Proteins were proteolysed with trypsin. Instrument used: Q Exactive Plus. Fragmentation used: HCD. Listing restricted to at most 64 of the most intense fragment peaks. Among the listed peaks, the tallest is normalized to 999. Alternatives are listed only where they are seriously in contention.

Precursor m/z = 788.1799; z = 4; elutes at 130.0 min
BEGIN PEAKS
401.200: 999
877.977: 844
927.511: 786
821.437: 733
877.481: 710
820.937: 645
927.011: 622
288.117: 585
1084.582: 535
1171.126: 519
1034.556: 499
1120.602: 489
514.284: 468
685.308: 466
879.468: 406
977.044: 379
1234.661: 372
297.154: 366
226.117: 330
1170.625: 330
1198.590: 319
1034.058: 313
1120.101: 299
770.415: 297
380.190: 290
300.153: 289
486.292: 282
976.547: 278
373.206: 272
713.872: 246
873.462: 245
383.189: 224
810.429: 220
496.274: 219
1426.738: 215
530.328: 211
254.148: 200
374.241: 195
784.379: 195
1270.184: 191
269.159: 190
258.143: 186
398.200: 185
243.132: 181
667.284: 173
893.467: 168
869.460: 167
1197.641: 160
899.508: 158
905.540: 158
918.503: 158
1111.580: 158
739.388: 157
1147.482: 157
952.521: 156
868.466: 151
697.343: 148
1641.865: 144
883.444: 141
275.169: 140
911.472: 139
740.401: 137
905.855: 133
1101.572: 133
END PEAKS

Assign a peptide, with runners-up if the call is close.
LTGEIPAGATATDVVLTITEMLREHGVVQK
Confidence: 0.99

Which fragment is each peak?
{"b4": 401.200, "y15^2+ isotope": 877.977, "y16^2+ isotope": 927.511, "y14^2+ isotope": 821.437, "y15^2+": 877.481, "y14^2+": 820.937, "y16^2+": 927.011, "int TGE": 288.117, "y19^2+": 1084.582, "y21^2+ isotope": 1171.126, "y18^2+ isotope": 1034.556, "y20^2+ isotope": 1120.602, "b5": 514.284, "y25^3+": 879.468, "y17^2+ isotope": 977.044, "y23^2+": 1234.661, "int PAGA": 297.154, "int PAG": 226.117, "y21^2+": 1170.625, "b13": 1198.590, "y18^2+": 1034.058, "y20^2+": 1120.101, "y13^2+": 770.415, "int GEI": 300.153, "a5": 486.292, "y17^2+": 976.547, "a4": 373.206, "y12^2+": 713.872, "b4-H2O": 383.189, "b9": 810.429, "b5-H2O": 496.274, "y12": 1426.738, "y5": 530.328, "b3-H2O": 254.148, "y3": 374.241, "y2-NH3": 258.143, "int PAGAT": 398.200, "int EI": 243.132, "b10-H2O": 893.467, "y22-NH3^2+": 1197.641, "y16-NH3^2+": 918.503, "y20-NH3^2+": 1111.580, "b8": 739.388, "y8": 952.521, "y15-H2O^2+": 868.466, "y2": 275.169, "b10": 911.472}

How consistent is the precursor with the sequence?
Calculation gives m/z 788.1773, hence an error of +3.3 ppm.

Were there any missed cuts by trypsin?
1 missed, following R23.